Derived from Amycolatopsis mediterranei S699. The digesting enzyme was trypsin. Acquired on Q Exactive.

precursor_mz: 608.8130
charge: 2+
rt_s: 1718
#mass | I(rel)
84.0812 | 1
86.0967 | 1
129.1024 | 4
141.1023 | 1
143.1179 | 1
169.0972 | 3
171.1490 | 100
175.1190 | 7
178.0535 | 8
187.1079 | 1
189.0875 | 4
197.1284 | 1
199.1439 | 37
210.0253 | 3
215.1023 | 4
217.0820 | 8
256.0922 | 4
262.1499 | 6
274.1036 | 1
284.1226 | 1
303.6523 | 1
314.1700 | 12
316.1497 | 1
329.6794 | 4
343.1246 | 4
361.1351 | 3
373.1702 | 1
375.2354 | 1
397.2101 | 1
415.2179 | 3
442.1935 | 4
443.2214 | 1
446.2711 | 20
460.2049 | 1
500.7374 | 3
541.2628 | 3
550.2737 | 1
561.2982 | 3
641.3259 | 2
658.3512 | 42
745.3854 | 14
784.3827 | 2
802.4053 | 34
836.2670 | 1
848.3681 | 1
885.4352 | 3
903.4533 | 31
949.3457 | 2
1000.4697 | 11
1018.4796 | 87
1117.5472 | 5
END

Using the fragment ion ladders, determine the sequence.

Since the precursor at m/z 608.8130 has charge 2+, its neutral mass is 1215.611 Da.

y ions read from the C-terminal end; the starting point is water plus a proton (19.018):
y1 175.1190: +156.1012 = R
y2 262.1499: +87.0309 = S
y3 375.2354: +113.0855 = L/I
y4 446.2711: +71.0357 = A
y5 561.2982: +115.0271 = D
y6 658.3512: +97.0530 = P
y7 745.3854: +87.0342 = S
y8 802.4053: +57.0199 = G
y9 903.4533: +101.0480 = T
y10 1018.4796: +115.0263 = D
y11 1117.5472: +99.0676 = V
Gap between the last y ion and the whole peptide (MH+): 99.07 = V

b series from the N-terminal end, starting value H+ (1.007):
b2 199.1439: +198.1366 = perhaps V + V
b3 314.1700: +115.0261 = D
b4 415.2179: +101.0479 = T

The match is VVDTGSPDAISR (calculated mass 1215.610 Da). The steps do not tell L from I, so the letters chosen there are not shown by the ladders.

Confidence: confident, 99%
Explained peaks: y1 = 175.1190; y2 = 262.1499; y3 = 375.2354; y4 = 446.2711; y5 = 561.2982; y6 = 658.3512; y6 2+ = 329.6794; y7 = 745.3854; y8 = 802.4053; y9 = 903.4533; y10 = 1018.4796; y11 = 1117.5472; b2 = 199.1439; b3 = 314.1700; b4 = 415.2179; y6-NH3 = 641.3259; y9-H2O = 885.4352; y9-H2O 2+ = 443.2214; y10-H2O = 1000.4697; y10-H2O 2+ = 500.7374; y11-H2O 2+ = 550.2737; b4-H2O = 397.2101; b6-H2O = 541.2628; a2 = 171.1490; int. VD-CO = 187.1079; int. DT-CO = 189.0875; int. VD = 215.1023; int. DT = 217.0820; int. DTG-H2O = 256.0922; int. DTG = 274.1036; int. PDA = 284.1226; int. VDT = 316.1497; int. DTGS = 361.1351; int. VDTG = 373.1702; imm(L/I) = 86.0967